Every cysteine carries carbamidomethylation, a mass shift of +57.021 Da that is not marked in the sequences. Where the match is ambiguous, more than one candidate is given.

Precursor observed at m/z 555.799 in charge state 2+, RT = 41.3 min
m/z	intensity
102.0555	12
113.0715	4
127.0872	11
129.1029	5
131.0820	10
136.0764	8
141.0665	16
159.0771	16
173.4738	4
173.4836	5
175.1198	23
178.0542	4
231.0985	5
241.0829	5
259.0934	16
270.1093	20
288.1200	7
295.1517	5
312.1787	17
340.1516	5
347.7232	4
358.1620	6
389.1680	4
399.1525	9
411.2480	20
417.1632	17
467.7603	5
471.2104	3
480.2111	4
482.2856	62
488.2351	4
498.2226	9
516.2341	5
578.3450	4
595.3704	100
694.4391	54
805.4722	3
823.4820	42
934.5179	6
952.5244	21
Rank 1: GTEEVLAVHR, probability 0.99
Chemical formula: C47H79N15O16
Cleavages seen: 8 of 9
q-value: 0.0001
From protein: Phosphoenolpyruvate synthase (DVU_1833, Q72B07)
Precursor neutral mass: 1109.583 Da
Order not fixed by the main ion series: G1-T2
Assignments:
102.0555	12	imm E
113.0715	4	n/a
127.0872	11	n/a
129.1029	5	n/a
131.0820	10	a2
136.0764	8	n/a
141.0665	16	b2-H2O
159.0771	16	b2
173.4738	4	n/a
173.4836	5	n/a
175.1198	23	y1
178.0542	4	n/a
231.0985	5	internal-TE
241.0829	5	internal-EE-H2O
259.0934	16	internal-EE
270.1093	20	b3-H2O
288.1200	7	b3
295.1517	5	y2-NH3
312.1787	17	y2
340.1516	5	internal-EEV-H2O
347.7232	4	y6++
358.1620	6	internal-EEV
389.1680	4	a4
399.1525	9	b4-H2O
411.2480	20	y3
417.1632	17	b4
467.7603	5	y8-H2O++
471.2104	3	n/a
480.2111	4	n/a
482.2856	62	y4
488.2351	4	a5
498.2226	9	b5-H2O
516.2341	5	b5
578.3450	4	y5-NH3
595.3704	100	y5
694.4391	54	y6
805.4722	3	y7-H2O
823.4820	42	y7
934.5179	6	y8-H2O
952.5244	21	y8

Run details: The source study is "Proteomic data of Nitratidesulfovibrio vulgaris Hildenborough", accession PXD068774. Material from Nitratidesulfovibrio vulgaris str. Hildenborough was analysed. The sample: strain: Hildenborough DSM 644; material: whole cell pellet; treatment: no sulfamethoxazole; dose: 0 µM; medium: hydrogen, acetate, sulfate; time: day 31, late stationary phase; extract: tryptic digest of crude extract. Digestion protease: trypsin. Fragment spectra were generated by HCD and measured on Orbitrap Fusion.